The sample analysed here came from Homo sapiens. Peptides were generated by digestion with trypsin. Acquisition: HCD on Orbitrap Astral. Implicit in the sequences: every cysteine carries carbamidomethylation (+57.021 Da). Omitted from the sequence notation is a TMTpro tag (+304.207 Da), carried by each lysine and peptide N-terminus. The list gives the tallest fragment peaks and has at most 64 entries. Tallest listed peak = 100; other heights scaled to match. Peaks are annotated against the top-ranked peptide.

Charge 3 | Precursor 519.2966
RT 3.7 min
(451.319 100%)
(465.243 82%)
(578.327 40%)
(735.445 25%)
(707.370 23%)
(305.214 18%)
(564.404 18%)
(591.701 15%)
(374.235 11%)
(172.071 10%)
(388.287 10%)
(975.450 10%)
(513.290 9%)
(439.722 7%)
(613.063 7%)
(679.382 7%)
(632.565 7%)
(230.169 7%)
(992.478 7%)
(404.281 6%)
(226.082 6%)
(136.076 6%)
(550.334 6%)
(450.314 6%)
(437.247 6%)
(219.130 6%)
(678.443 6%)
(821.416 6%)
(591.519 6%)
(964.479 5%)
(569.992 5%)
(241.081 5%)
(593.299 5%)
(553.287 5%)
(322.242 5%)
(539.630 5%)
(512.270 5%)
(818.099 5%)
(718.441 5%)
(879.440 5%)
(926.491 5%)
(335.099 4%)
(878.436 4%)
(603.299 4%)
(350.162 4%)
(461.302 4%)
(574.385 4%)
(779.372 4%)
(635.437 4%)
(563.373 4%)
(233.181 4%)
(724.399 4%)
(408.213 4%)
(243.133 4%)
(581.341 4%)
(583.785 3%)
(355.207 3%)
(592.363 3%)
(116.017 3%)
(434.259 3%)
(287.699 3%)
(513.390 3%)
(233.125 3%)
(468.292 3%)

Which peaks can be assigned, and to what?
{"y_1 +K": 451.32, "y_2 +L": 564.40, "y_3 +N": 678.44, "b_1 +C": 465.24, "b_2 +L": 578.33, "b_3 +E": 707.37, "b_4 +N": 821.42, "b_5 +G": 878.44, "b_6 +N": 992.48, "y_4-NH3": 718.44, "b_6-NH3": 975.45, "a_1": 437.25, "a_2": 550.33, "a_3": 679.38, "a_6": 964.48, "prec-H2O 3+": 513.29, "internal NG": 172.07, "internal LE": 243.13, "intact tag": 305.21, "b_5 13C": 879.44}

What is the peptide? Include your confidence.
CLENGNLK
ID confidence: very strong
Lower-ranked matches: n/a